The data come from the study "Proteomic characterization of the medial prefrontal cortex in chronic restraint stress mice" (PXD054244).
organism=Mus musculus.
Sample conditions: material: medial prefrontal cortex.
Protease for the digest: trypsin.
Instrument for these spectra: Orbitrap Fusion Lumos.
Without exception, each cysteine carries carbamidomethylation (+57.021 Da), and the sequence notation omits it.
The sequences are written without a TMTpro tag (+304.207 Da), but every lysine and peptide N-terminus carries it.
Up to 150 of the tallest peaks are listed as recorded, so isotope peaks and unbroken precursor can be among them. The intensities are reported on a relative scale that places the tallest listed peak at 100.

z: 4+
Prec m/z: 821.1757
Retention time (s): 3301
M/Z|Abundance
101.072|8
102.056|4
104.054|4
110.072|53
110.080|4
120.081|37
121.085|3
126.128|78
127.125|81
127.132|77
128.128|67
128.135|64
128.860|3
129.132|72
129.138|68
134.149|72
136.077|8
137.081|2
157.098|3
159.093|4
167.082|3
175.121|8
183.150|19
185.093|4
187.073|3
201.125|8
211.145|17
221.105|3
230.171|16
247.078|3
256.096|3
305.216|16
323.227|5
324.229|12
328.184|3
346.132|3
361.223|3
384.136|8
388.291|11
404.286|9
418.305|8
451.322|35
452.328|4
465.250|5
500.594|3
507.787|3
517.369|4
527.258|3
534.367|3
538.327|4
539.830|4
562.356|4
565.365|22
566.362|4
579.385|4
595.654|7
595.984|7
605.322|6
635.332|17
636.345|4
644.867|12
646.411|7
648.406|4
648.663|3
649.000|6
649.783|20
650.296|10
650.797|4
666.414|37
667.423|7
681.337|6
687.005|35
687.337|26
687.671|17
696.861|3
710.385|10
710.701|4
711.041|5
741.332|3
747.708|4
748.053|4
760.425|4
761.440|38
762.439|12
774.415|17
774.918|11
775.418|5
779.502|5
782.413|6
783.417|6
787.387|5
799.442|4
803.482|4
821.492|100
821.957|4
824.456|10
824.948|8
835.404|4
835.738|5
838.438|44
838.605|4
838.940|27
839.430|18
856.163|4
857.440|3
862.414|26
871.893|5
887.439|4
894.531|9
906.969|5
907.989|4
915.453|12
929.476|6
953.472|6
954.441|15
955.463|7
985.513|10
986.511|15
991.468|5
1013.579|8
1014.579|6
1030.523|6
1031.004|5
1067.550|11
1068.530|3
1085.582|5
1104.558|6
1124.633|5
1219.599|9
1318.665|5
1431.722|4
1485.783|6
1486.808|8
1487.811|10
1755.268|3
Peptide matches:
  VLEDIREEMQQHMDVTEDLTNK (confidence 0.99)
Calculated monoisotopic mass: 3280.6565 Da
Mass error: +5.2 ppm
Explained intensity: 59%
Bonds covered: 16 of 21
Source protein: Bromodomain PHD finger transcription factor (Bptf, A2A654)
Protein's organism: Mus musculus
Neutral mass: 3280.674 Da
Order taken from the database: I5-E8, V15-E17
Peak assignments:
101.072 immonium Q
102.056 immonium E
104.054 immonium M
110.072 immonium H
126.128 reporter
127.125 reporter
127.132 reporter
128.128 reporter
128.135 reporter
129.132 reporter
129.138 reporter
134.149 reporter
305.216 tag ion
384.136 int HMD
404.286 b(1)+
451.322 y(1)+
452.328 y(1)+ M+1
517.369 b(2)+
565.365 y(2)+
636.345 b(8)-NH3++
644.867 b(8)++
646.411 b(3)+
648.406 y(3)-H2O+
648.663 b(13)+++
649.000 b(13)+++ M+1
666.414 y(3)+
667.423 y(3)+ M+1
687.005 b(14)+++
687.337 b(14)+++ M+1
687.671 b(14)+++ M+2
710.385 b(9)++
761.440 b(4)+
762.439 b(4)+ M+1
774.415 b(10)++
774.918 b(10)++ M+1
775.418 b(10)++ M+2
779.502 y(4)+
838.438 b(11)++
838.940 b(11)++ M+1
894.531 y(5)+
906.969 b(12)++